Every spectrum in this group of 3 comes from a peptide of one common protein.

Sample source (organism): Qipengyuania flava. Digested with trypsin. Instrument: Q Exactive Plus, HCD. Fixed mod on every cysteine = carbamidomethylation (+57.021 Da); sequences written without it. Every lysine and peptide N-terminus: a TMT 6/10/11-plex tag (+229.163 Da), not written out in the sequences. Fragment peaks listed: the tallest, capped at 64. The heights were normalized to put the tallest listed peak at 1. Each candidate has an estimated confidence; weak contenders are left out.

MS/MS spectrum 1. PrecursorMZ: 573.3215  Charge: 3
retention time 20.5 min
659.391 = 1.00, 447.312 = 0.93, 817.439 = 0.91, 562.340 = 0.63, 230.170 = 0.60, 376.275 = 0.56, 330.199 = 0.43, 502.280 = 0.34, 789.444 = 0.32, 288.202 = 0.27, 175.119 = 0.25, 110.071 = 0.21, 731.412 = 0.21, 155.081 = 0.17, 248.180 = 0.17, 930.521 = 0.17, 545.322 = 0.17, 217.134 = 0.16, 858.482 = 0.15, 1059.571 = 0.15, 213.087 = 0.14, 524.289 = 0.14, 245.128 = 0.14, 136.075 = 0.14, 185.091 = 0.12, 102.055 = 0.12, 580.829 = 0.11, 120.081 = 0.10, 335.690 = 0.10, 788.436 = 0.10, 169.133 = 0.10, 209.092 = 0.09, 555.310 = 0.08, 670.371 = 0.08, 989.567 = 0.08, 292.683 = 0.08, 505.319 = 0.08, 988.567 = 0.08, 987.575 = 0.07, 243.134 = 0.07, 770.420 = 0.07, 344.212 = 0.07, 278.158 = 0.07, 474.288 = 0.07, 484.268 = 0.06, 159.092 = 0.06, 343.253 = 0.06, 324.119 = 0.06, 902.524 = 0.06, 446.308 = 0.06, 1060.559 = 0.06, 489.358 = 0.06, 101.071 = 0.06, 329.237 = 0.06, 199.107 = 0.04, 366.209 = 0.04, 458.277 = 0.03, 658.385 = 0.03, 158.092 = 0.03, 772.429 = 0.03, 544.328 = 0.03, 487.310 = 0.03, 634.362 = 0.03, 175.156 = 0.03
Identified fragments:
102.055  E immonium
120.081  F immonium
185.091  int(PD-CO)
213.087  int(PD)
217.134  int(PF-CO)
230.170  cleaved tag
243.134  int(LE)
245.128  int(PF)
330.199  y4(2+)
344.212  b1
376.275  y1
447.312  y2
474.288  a3
484.268  b3-H2O
502.280  b3
544.328  y3-H2O
555.310  b4-H2O
562.340  y3
659.391  y4
670.371  b5
770.420  y5-H2O
788.436  y5
789.444  a6
817.439  b6
902.524  a7
930.521  b7
1059.571  b8
Proposed peptide: NGTAPFLEPDAK
Probability correct: 99%
Other candidates: none found

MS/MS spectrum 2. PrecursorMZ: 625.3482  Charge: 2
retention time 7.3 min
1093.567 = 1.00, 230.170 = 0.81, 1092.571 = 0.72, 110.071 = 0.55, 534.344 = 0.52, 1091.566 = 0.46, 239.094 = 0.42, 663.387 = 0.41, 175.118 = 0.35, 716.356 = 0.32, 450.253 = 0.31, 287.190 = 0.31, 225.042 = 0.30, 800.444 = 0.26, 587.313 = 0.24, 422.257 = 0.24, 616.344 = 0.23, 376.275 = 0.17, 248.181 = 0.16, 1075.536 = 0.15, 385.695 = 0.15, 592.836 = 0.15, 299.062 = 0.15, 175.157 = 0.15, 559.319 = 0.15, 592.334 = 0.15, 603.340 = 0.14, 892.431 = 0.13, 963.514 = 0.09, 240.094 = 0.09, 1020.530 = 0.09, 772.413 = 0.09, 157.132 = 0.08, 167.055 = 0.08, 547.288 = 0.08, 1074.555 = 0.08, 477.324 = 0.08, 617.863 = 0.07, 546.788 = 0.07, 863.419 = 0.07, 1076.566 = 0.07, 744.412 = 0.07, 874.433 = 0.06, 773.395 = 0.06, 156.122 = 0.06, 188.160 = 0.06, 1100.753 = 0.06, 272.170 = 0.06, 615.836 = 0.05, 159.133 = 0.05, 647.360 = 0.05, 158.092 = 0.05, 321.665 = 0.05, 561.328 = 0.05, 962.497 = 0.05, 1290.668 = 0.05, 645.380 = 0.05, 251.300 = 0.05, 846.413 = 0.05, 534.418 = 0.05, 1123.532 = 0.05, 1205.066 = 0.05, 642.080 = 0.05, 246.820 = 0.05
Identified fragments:
110.071  H immonium
230.170  cleaved tag
287.190  b1
376.275  y1
422.257  a2
450.253  b2
477.324  y2
534.344  y3
559.319  a3
587.313  b3
616.344  precursor-H2O(2+)
645.380  y4-H2O
663.387  y4
716.356  b4
800.444  y5
874.433  b6
963.514  y6
Proposed peptide: GYHEGTK
Probability correct: 99%
Other candidates: none found

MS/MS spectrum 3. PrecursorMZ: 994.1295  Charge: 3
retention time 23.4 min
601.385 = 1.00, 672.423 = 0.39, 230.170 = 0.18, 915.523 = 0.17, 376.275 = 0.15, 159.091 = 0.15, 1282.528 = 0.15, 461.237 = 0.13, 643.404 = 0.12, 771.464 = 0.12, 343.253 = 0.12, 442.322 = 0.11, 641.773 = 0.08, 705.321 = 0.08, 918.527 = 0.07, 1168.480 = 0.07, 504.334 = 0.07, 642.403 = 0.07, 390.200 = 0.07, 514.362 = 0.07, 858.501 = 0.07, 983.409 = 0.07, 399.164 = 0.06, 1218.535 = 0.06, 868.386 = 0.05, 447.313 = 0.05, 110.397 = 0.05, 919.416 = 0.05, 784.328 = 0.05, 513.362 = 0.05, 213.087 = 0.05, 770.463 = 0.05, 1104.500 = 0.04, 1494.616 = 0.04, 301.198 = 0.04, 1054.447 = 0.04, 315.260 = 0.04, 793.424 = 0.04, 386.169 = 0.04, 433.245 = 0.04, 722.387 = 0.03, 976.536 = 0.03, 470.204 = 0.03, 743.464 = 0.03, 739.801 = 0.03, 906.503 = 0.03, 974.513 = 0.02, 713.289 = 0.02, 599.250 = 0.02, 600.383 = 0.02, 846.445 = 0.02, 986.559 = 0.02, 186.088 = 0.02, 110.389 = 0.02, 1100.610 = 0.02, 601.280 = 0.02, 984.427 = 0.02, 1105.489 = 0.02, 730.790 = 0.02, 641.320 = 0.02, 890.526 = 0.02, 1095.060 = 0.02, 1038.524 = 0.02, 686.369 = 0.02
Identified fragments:
159.091  W immonium
186.088  int(AN)
213.087  int(PD)
230.170  cleaved tag
301.198  y4(2+)
376.275  y1
386.169  int(AENA)
390.200  b1
399.164  int(PDW)
433.245  a2
447.313  y2
461.237  b2
470.204  int(PDWA)
504.334  y3
601.385  y4
672.423  y5
705.321  b4
713.289  int(PDWAEN)
858.501  y6
868.386  b5
915.523  y7
919.416  b6-CH4SO
983.409  b6
986.559  y8
1054.447  b7
1100.610  y9
1104.500  b8-CH4SO
1218.535  b9-CH4SO
1282.528  b9
1494.616  b11
Proposed peptide: CAPM[Oxidation]YDANNPDWAENAGWAPGAK
Probability correct: 99%
Other candidates: none found

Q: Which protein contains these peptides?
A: S-adenosylmethionine synthase (metK, A0A3T1CEF6).

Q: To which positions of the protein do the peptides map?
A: CAPMYDANNPDWAENAGWAPGAK (60-82), NGTAPFLEPDAK (173-184), GYHEGTK (211-217).

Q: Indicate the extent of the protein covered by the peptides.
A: Together they cover 42 out of 412 residues (10%).